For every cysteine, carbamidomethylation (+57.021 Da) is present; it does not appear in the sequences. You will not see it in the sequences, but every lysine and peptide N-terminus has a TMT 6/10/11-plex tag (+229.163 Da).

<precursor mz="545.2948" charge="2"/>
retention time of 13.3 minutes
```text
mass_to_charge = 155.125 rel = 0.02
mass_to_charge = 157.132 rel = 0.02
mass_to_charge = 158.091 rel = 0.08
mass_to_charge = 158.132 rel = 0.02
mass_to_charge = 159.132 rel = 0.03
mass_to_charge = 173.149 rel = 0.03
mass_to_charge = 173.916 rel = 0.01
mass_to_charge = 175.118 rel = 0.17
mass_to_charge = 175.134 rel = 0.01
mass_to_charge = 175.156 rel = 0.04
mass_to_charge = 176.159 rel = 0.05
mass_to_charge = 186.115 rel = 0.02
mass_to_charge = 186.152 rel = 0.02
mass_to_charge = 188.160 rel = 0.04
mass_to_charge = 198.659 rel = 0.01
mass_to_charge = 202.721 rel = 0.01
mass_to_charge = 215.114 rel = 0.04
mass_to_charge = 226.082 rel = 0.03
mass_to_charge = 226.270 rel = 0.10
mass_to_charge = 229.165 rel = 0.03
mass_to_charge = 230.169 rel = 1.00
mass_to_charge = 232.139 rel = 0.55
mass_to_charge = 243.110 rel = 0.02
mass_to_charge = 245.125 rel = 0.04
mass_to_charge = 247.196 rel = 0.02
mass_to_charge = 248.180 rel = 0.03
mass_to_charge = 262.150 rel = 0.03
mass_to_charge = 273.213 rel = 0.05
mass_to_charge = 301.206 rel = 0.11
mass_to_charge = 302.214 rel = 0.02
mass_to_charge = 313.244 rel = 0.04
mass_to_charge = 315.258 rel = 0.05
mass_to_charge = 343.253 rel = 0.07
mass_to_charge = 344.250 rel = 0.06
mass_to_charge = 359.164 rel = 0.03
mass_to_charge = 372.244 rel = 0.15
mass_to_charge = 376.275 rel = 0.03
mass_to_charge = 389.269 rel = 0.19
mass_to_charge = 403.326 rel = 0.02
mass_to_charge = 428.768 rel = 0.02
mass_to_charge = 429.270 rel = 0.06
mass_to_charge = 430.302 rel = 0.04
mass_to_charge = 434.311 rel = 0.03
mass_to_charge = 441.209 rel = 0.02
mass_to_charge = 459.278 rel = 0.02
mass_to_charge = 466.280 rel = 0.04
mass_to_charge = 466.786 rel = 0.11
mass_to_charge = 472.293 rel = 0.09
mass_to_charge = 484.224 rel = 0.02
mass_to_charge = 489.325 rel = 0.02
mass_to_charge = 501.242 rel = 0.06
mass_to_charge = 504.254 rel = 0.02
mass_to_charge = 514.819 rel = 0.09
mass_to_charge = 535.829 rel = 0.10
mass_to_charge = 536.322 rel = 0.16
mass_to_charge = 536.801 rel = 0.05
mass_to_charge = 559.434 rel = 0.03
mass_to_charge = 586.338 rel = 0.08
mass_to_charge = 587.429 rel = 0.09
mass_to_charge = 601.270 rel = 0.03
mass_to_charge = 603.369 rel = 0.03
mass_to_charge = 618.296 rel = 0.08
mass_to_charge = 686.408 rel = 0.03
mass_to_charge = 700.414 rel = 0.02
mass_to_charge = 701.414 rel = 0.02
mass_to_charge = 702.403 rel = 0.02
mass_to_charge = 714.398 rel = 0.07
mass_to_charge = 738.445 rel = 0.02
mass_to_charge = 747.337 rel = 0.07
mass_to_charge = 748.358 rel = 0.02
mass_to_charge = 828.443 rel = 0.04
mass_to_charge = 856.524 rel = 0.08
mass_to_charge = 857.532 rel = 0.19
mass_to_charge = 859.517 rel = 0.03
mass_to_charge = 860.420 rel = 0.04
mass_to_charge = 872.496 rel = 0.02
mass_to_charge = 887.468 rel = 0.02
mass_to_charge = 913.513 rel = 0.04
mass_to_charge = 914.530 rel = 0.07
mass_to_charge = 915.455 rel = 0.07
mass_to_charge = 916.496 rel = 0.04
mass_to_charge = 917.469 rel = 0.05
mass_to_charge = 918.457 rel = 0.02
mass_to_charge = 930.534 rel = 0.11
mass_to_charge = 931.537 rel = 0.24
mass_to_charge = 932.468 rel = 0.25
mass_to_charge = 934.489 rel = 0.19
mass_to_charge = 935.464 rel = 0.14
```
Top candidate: IENQNSR
Confidence: 0.90
Close rivals: -
Mods: only the fixed ones; Theoretical neutral mass: 1088.5777 Da; Cleavages seen: 6 of 6; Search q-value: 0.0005; From protein: Histone deacetylase 3 (HDAC3, O15379); Residues: 346-352; Species: Homo sapiens; Observed mass: 1088.575 Da; Residues whose order the peaks leave open: none
Labelled peaks: y1-NH3 at 158.091, y1 at 175.118, whole tag at 230.169, y2-NH3 at 245.125, y2 at 262.150, a1 at 315.258, b1 at 343.253, y3-NH3 at 359.164, b2 at 472.293, y4 at 504.254, b3 at 586.338, y5-NH3 at 601.270, y5 at 618.296, b4 at 714.398, y6 at 747.337, b5 at 828.443

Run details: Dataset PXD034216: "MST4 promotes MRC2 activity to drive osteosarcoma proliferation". Taxon: Homo sapiens. Enzyme used for proteolysis: trypsin. The instrument was Orbitrap Fusion, and the fragmentation method was HCD.